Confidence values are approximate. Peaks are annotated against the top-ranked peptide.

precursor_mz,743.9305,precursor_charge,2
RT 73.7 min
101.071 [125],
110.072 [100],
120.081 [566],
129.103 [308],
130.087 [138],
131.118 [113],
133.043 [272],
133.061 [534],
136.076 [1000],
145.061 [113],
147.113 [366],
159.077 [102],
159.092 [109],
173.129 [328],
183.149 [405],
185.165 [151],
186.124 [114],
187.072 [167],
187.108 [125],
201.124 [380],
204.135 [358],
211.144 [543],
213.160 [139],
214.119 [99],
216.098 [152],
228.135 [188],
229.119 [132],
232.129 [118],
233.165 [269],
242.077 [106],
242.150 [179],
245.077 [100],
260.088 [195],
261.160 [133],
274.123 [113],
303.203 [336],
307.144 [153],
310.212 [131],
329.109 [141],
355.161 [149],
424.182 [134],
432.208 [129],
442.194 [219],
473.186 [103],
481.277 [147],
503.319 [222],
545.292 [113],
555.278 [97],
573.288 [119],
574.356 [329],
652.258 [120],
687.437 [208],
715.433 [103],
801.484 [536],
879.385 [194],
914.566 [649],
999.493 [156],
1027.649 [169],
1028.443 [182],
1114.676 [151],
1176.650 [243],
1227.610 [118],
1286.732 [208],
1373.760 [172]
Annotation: 147.113 y1 +K, 204.135 y2 +G, 303.203 y3 +V, 503.319 y5 +SI, 574.356 y6 +A, 687.437 y7 +I, 801.484 y8 +N, 914.566 y9 +I, 1027.649 y10 +I, 1114.676 y11 +S, 1286.732 y13 +N[Deamidated]G, 1373.760 y14 +S, 201.124 b2 +IS, 573.288 b6, 129.103 y1-18, 130.087 y1-17, 186.124 y2-18, 187.108 y2-17, 355.161 b4-18, 442.194 b5-18, 555.278 b6-18, 173.129 a2, 545.292 a6, 242.077 internal SN[Deamidated]G-18, 260.088 internal SN[Deamidated]G
Suggested sequence: ISN[Deamidated]GSIINIASIVGK
Confidence: firm
Share of listed intensity explained: 43%
Cleavages seen: 12 of 14
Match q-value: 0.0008
Observed mass: 1485.846 Da

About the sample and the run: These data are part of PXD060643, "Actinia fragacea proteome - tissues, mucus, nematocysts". The sample under study is from Actinia fragacea. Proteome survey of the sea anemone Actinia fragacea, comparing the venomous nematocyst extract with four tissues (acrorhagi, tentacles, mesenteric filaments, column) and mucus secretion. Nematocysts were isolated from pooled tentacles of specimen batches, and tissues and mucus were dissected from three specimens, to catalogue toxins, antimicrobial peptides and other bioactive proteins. Sample details: extract: SDT buffer protein extract, trypsin digest. Digestion: trypsin. The instrument in this experiment was Q Exactive HF; ions were fragmented by HCD.